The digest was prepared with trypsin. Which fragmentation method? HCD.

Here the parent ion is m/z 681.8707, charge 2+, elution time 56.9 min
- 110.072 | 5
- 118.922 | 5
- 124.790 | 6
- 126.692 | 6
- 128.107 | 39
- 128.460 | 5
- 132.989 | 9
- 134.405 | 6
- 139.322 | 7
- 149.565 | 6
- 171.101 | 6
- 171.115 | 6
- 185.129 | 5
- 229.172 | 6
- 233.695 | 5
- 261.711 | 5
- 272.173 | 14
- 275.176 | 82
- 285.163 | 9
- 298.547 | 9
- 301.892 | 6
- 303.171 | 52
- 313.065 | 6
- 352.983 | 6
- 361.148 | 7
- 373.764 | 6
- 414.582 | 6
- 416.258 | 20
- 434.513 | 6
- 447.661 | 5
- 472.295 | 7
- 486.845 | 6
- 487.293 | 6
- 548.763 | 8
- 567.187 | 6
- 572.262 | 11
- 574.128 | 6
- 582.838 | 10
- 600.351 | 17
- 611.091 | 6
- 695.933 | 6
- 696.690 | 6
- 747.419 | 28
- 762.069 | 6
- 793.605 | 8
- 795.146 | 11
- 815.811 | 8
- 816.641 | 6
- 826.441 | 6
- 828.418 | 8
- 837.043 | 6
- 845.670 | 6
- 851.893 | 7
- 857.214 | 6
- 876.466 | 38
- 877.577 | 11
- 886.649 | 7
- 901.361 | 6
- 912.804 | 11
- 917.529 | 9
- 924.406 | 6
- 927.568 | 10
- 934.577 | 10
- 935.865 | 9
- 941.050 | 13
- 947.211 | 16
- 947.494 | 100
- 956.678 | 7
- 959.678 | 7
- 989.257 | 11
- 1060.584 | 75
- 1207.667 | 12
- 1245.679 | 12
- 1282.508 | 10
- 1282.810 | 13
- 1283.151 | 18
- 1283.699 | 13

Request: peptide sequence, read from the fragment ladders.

The precursor ion (m/z 681.8707, charge 2+) has a neutral mass of 1361.727 Da.

Starting from water plus a proton (19.018), the y series reads from the C-terminus:
y2 272.173: +253.155 = a gap consistent with P + R
y4 472.295: +200.122 = a gap consistent with L/I + S, or T + V
y5 600.351: +128.056 = Q
y6 747.419: +147.068 = F
y7 876.466: +129.047 = E
y8 947.494: +71.028 = A
y9 1060.584: +113.090 = L/I
y10 1207.667: +147.083 = F
Taking the last y ion from MH+ leaves 155.07 = L/I with the terminal +42.01

b series, N-terminal end first, starting from the mass of a proton (1.007):
b? 303.171: +302.164 = unidentified residues
b? 416.258: +113.087 = L/I
b? 487.293: +71.035 = A

Result: (+42.01)-LFLAEFQ(200.122 Da)(253.155 Da), incomplete where a mass is shown. L is written for L/I.

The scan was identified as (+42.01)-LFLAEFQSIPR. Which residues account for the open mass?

The gap of 200.122 is SI, calculated 200.116.
The gap of 253.155 is PR, calculated 253.154.
The peptide's calculated mass is 1361.734 Da.

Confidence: 0.90
Explained peaks: 128.107 a(1) | 185.129 internal-LA | 272.173 y(2) | 275.176 a(2) | 285.163 b(2)-H2O | 303.171 b(2) | 416.258 b(3) | 472.295 y(4) | 487.293 b(4) | 600.351 y(5) | 747.419 y(6) | 876.466 y(7) | 947.494 y(8) | 1060.584 y(9) | 1207.667 y(10)